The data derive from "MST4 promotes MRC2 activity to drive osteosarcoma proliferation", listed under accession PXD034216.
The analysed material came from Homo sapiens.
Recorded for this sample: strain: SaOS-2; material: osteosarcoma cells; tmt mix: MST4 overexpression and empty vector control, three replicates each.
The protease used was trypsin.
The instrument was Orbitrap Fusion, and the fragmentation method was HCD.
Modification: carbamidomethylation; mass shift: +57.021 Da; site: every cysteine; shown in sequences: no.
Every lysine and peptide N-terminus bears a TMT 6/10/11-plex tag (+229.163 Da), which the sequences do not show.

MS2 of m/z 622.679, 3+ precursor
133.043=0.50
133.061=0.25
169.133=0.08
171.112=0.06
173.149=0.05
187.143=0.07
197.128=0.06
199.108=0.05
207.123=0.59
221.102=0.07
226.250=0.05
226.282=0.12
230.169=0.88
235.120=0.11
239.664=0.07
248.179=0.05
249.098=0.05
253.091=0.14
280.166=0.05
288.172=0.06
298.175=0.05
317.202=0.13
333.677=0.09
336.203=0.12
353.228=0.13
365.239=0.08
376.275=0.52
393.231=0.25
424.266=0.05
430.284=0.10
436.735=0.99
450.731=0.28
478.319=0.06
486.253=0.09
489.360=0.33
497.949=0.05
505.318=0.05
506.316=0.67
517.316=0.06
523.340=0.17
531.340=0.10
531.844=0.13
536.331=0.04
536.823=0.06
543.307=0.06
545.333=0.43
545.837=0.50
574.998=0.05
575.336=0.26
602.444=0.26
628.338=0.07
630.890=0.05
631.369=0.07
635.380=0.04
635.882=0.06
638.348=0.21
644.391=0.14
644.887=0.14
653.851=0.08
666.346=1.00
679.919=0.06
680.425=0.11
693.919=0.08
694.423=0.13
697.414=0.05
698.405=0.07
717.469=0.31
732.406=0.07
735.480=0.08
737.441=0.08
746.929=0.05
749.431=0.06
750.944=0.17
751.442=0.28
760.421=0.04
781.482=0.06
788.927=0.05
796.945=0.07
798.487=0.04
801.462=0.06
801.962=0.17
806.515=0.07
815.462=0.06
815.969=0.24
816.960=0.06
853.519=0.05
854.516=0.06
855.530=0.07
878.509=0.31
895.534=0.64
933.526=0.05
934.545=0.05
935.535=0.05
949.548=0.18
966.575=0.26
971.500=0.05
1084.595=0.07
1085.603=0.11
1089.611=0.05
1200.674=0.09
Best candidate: YICPHAPVRPVTLN
Match probability: 0.99
Mods: only the fixed ones; Calculated monoisotopic mass: 1865.0185 Da; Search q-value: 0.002; Source protein: Acyl-protein thioesterase 1 (LYPLA1, O75608); Specificity: one end was not made by the enzyme; Order not shown by the fragments: P4-H5, V8-R9, P10-V11, T12-L13
Fragment matches: {"133.043": "imm(C(cam))", "133.061": "y1", "230.169": "intact tag", "280.166": "internal-PVT-H2O", "298.175": "internal-PVT", "353.228": "internal-PVR", "365.239": "a1", "393.231": "b1", "424.266": "internal-APVR", "450.731": "b5++", "478.319": "a2", "486.253": "b6++", "506.316": "b2", "543.307": "y5", "638.348": "a3", "653.851": "b9-NH3++", "666.346": "b3", "760.421": "b11++", "798.487": "y7", "878.509": "y8-NH3", "895.534": "y8", "949.548": "y9-NH3", "966.575": "y9", "971.500": "b6", "1085.603": "y10-H2O", "1200.674": "y11"}